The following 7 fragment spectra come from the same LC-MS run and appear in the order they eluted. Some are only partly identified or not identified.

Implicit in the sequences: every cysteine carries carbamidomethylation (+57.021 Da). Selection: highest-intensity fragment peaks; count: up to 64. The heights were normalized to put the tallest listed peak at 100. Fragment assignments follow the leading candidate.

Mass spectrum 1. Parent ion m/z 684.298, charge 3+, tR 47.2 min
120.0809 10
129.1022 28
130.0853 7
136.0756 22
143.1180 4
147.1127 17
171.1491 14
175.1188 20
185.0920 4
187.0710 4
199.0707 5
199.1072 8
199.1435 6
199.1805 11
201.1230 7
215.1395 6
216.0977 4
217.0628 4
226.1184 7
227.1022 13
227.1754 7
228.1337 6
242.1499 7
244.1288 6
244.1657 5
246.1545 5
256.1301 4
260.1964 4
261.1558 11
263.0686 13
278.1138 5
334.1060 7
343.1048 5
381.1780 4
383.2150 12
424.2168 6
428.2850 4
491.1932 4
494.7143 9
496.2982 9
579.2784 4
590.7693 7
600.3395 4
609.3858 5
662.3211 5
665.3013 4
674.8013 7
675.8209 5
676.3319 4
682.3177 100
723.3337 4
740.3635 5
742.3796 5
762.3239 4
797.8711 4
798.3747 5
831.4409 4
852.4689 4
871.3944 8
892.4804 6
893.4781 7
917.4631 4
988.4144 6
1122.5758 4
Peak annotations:
175.1188 → y1 +R
246.1545 → y2 +A
383.2150 → y3 +H
496.2982 → y4 +I
609.3858 → y5 +I
852.4689 → y7 +NE
723.3337 → y12 2+
263.0686 → b2 +M(ox)D
334.1060 → b3 +A
199.0707 → b2-CH4SO
Top candidate: M(ox)DANSATSEEM(ox)NEIIHAR 90%
Mods: oxidation on M1 and oxidation on M11
Formula: C80H131N25O34S2
Organism: Homo sapiens

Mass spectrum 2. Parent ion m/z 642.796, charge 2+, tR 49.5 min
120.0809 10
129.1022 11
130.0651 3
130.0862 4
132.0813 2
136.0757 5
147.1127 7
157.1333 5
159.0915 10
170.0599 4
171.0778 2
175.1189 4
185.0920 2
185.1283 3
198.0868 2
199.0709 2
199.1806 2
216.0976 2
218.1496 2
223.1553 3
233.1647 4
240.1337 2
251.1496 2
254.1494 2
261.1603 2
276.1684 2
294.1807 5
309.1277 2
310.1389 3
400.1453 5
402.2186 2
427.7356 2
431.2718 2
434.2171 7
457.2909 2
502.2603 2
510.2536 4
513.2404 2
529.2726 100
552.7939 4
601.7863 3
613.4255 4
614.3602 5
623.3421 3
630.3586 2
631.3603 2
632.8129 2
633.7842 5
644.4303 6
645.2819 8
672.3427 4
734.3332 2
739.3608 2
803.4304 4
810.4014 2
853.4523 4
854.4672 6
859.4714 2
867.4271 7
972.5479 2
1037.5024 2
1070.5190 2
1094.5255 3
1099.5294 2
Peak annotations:
147.1127 → y1 +K
294.1807 → y2 +F
510.2536 → y4 +SE
623.3421 → y5 +L
867.4271 → y7 +PM(ox)
434.2171 → y7 2+
216.0976 → b2 +QS
129.1022 → y1-H2O
130.0862 → y1-NH3
276.1684 → y2-H2O
803.4304 → y7-CH4SO
402.2186 → y7-CH4SO 2+
198.0868 → b2-H2O
199.0709 → b2-NH3
400.1453 → b4-H2O
633.7842 → parent-H2O 2+
120.0809 → immonium F
Top candidate: QSSDPM(ox)LSEFK 99%
Mods: oxidation on M6
Formula: C54H85N13O21S
Organism: Homo sapiens

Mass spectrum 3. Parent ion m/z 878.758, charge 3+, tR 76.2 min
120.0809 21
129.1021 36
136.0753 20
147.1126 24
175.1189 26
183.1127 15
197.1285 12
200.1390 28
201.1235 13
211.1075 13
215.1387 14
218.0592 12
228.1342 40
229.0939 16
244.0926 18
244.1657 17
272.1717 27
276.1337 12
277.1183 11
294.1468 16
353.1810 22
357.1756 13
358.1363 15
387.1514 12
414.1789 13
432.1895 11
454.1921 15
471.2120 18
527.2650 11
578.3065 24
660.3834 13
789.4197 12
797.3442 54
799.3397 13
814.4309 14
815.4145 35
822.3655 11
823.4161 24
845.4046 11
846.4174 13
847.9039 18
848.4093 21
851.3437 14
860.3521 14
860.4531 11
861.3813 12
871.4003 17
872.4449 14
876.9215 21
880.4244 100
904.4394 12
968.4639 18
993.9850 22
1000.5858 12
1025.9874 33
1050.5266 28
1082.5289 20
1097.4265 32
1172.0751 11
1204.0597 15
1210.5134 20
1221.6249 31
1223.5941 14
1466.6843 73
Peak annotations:
147.1126 → y1 +K
660.3834 → y5
789.4197 → y6 +E
847.9039 → y13 2+
904.4394 → y14 2+ +L
968.4639 → y15 2+ +Q
1025.9874 → y16 2+ +D
1082.5289 → y17 2+ +I
1204.0597 → y19 2+ +NE
228.1342 → b2 +IN
471.2120 → b4 +NE
129.1021 → y1-H2O
872.4449 → y14-CH4SO 2+
993.9850 → y16-CH4SO 2+
1050.5266 → y17-CH4SO 2+
1172.0751 → y19-CH4SO 2+
211.1075 → b2-NH3
454.1921 → b4-NH3
200.1390 → a2
357.1756 → NEI internal
358.1363 → NNE internal
848.4093 → y13 2+ 13C
Top candidate: INNEIDQLM(ox)NQM(ox)QQIETQQRK 90%
Mods: oxidation on M9 and oxidation on M12
Formula: C106H180N34O40S2
Organism: Homo sapiens

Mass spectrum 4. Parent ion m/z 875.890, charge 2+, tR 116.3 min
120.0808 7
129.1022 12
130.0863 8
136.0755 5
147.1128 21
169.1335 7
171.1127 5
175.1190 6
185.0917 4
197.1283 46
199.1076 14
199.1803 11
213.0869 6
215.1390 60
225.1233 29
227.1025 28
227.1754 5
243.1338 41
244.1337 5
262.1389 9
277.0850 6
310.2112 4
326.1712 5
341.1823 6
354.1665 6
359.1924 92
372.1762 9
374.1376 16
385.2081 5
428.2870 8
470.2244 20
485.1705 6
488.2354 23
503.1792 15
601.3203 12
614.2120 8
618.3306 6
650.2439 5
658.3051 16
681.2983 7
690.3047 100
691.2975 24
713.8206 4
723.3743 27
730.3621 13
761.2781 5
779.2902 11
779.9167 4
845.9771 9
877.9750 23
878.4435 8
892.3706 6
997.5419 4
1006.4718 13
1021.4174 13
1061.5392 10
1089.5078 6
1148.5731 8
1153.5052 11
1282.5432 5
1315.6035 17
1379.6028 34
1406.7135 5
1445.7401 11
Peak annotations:
147.1128 → y1 +K
262.1389 → y2 +D
359.1924 → y3 +P
488.2354 → y4 +E
601.3203 → y5 +I
730.3621 → y6 +E
1006.4718 → y8 +EF
1153.5052 → y9 +M(ox)
1282.5432 → y10 +E
1379.6028 → y11 +P
690.3047 → y11 2+
243.1338 → b2 +EL
372.1762 → b3 +E
1021.4174 → b8
129.1022 → y1-H2O
130.0863 → y1-NH3
341.1823 → y3-H2O
470.2244 → y4-H2O
1089.5078 → y9-CH4SO
1315.6035 → y11-CH4SO
658.3051 → y11-CH4SO 2+
681.2983 → y11-H2O 2+
225.1233 → b2-H2O
354.1665 → b3-H2O
215.1390 → a2
185.0917 → PD-CO internal
199.1076 → EP-CO internal
213.0869 → PD internal
227.1025 → EP internal
277.0850 → EM(ox) internal
374.1376 → PEM(ox) internal
503.1792 → EPEM(ox) internal
650.2439 → PEM(ox)EF internal
779.2902 → PEM(ox)EFE internal
120.0808 → immonium F
Top candidate: ELEPEM(ox)EFEIEPDK 99%
Mods: oxidation on M6
Formula: C76H115N15O30S
Organism: Homo sapiens

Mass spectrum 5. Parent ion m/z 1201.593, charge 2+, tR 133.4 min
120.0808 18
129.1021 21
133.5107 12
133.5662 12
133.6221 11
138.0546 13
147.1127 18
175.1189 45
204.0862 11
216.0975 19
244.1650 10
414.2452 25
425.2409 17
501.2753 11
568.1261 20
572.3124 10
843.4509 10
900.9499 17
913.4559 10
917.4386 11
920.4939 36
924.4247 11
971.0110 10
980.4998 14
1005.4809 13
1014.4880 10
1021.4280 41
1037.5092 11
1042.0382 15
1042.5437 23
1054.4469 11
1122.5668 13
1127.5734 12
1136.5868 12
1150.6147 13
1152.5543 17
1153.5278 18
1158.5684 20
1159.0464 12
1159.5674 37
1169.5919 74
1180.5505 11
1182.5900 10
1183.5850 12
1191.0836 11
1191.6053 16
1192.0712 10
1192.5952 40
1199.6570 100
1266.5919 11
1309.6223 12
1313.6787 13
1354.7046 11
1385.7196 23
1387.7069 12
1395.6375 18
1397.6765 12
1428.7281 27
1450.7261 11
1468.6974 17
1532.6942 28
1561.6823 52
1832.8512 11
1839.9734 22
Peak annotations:
175.1189 → y1 +R
414.2452 → y4 +PAA
501.2753 → y5 +S
572.3124 → y6 +A
1005.4809 → y10
1152.5543 → y11 +F
1266.5919 → y12 +N
1395.6375 → y13 +E
1532.6942 → y14 +H
1136.5868 → b10
1468.6974 → y14-CH4SO
425.2409 → b4-H2O
1169.5919 → parent-CH4SO 2+
1192.5952 → parent-H2O 2+
120.0808 → immonium F
Top candidate: EISLLNSIHENFSQAM(ox)ASPAAR 90%
Mods: oxidation on M16
Formula: C102H164N30O35S
Organism: Homo sapiens

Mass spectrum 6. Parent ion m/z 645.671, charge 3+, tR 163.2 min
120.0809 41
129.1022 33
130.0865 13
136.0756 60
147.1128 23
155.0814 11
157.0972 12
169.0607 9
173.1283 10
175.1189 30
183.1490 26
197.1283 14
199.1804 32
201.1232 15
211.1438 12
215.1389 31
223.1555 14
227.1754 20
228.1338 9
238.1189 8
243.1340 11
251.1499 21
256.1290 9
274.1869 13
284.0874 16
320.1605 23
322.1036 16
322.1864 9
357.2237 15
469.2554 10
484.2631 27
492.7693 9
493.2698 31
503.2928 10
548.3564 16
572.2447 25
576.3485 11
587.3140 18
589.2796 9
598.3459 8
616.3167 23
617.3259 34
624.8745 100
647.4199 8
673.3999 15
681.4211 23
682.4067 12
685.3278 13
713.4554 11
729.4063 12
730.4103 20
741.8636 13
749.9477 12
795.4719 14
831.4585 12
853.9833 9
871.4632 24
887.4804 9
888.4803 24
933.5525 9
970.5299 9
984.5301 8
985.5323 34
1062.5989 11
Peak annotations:
147.1128 → y1 +K
795.4719 → y7
741.8636 → y14 2+
243.1340 → b2 +EL
129.1022 → y1-H2O
130.0865 → y1-NH3
215.1389 → a2
Top candidate: ELPLGPADAM(ox)ELADHLVK 60%

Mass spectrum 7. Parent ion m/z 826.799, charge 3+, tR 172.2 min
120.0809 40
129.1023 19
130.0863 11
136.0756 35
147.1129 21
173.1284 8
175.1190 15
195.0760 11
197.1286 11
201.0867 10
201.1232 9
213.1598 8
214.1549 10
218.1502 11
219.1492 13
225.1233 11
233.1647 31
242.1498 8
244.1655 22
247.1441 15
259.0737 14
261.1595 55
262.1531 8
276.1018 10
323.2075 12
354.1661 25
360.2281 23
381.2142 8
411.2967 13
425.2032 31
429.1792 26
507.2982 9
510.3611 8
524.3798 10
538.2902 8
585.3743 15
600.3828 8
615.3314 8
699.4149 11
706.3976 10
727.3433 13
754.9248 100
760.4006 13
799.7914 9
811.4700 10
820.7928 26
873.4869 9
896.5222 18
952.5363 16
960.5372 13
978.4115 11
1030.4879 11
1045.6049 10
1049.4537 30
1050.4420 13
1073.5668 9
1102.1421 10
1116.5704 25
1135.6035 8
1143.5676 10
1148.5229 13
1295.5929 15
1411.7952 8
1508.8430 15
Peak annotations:
175.1190 → y1 +R
600.3828 → y5
1073.5668 → y9
1411.7952 → y12 +PKI
706.3976 → y12 2+
1508.8430 → y13 +P
754.9248 → y13 2+
811.4700 → y14 2+ +L
896.5222 → y16 2+ +GL
960.5372 → y17 2+ +Q
1045.6049 → y19 2+ +GL
1102.1421 → y20 2+ +L
276.1018 → b2 +QM(ox)
259.0737 → b2-NH3
429.1792 → b4-NH3
727.3433 → b7-NH3
952.5363 → b9-H2O
873.4869 → b16-H2O 2+
820.7928 → parent-H2O 3+
323.2075 → PPK internal
Top candidate: QM(ox)LGLQGLLPPKIETQDIQALR 90%
Mods: oxidation on M2
Formula: C109H188N30O33S
Organism: Homo sapiens

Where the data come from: Sample source (organism): Homo sapiens. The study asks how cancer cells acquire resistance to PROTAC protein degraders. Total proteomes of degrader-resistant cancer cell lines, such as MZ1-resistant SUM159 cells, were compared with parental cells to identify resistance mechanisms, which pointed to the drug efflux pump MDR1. Sample details: strain: SUM159; material: cancer cells; resistance: MZ1-resistant; extract: total proteome. The digesting enzyme was trypsin. Precursors were fragmented using HCD.